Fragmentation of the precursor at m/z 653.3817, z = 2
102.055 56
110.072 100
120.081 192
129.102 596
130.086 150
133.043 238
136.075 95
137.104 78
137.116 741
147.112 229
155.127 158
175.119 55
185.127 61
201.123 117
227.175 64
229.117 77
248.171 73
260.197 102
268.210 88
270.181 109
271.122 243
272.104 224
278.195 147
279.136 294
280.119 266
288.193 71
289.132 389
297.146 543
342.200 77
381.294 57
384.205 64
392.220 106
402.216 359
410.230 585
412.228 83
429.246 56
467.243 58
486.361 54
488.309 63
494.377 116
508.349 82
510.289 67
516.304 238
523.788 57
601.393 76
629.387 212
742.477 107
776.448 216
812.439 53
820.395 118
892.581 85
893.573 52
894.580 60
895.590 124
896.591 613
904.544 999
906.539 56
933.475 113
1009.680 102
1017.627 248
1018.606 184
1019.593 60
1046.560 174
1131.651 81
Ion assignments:
m/z 147.112: y1
m/z 260.197: y2
m/z 486.361: y4
m/z 904.544: y8
m/z 1017.627: y9
m/z 289.132: b2
m/z 402.216: b3
m/z 342.200: b6^2
m/z 820.395: b7
m/z 933.475: b8
m/z 467.243: b8^2
m/z 1046.560: b9
m/z 523.788: b9^2
m/z 129.102: y1-18
m/z 130.086: y1-17
m/z 271.122: b2-18
m/z 272.104: b2-17
m/z 384.205: b3-18
m/z 133.043: a1
Assignment: C[Carbamidomethyl]KIPALDLLIK + a sodium ion in place of a proton (+21.982 Da) (site open)
Certainty: 0.90
Protein match: DNA-dependent protein kinase catalytic subunit (PRKDC, P78527)
Taxon: Homo sapiens
Neutral mass: 1304.749 Da

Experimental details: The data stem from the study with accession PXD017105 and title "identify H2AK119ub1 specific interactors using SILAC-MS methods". Derived from Homo sapiens. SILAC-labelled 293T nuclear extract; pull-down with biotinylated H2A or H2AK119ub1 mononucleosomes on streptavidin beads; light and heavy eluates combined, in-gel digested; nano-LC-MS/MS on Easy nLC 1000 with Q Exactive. The sample: strain: HEK293T; material: nuclear extract pull-down; extract: mononucleosome pull-down, in-gel digest; bait: H2AK119ub1 mononucleosome and unmodified H2A mononucleosome mixed. Proteins were digested with trypsin. Mass spectrometer Q Exactive, fragmentation HCD.